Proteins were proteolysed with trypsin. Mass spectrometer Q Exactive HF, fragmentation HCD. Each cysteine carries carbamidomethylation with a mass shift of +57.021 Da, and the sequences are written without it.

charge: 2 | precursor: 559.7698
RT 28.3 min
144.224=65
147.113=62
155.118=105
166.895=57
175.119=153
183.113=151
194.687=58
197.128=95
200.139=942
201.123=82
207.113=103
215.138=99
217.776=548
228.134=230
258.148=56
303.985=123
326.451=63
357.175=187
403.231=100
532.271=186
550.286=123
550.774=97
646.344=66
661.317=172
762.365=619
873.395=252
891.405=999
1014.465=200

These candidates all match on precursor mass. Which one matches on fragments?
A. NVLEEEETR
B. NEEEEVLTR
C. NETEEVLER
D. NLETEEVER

Selected: D, NLETEEVER.

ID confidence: 99%
Ion assignments:
175.119	y1
200.139	a2
228.134	b2
357.175	b3
403.231	y3
532.271	y4
661.317	y5
762.365	y6
873.395	y7-H2O
891.405	y7